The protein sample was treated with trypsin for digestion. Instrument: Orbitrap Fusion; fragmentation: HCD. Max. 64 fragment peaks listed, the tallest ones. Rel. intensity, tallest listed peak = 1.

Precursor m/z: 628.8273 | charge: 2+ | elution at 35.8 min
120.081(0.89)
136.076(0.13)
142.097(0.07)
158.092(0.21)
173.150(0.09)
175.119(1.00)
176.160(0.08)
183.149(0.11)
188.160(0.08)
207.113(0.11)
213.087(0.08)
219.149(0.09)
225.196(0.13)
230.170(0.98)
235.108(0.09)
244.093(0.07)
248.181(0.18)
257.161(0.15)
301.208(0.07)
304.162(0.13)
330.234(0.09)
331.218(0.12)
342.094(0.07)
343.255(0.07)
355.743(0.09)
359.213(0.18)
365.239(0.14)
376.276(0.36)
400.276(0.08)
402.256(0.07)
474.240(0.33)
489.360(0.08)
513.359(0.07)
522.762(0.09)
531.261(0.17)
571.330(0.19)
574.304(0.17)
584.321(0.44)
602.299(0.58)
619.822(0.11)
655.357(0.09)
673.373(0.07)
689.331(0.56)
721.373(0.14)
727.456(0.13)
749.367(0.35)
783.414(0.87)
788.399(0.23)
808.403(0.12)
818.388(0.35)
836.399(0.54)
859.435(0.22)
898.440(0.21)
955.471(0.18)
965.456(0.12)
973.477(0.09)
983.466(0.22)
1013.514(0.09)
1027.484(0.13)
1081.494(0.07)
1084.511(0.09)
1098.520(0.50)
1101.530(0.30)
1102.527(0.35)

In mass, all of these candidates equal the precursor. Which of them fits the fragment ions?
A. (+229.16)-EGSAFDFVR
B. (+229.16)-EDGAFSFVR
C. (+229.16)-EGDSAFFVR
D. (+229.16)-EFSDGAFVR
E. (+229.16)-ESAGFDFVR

Option B.

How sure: high, 99%
Explained peaks: 175.12 is y1, 655.36 is y5, 783.41 is y7, 898.44 is y8, 359.21 is b1, 474.24 is b2, 531.26 is b3, 602.30 is b4, 749.37 is b5, 836.40 is b6, 983.47 is b7, 158.09 is y1-NH3, 257.16 is y2-NH3, 818.39 is b6-H2O, 965.46 is b7-H2O, 331.22 is a1, 574.30 is a4, 721.37 is a5, 808.40 is a6, 955.47 is a7, 619.82 is precursor-H2O++, 207.11 is internal FS-CO, 235.11 is internal FS, 244.09 is internal DGA, 120.08 is immonium F, 230.17 is tag ion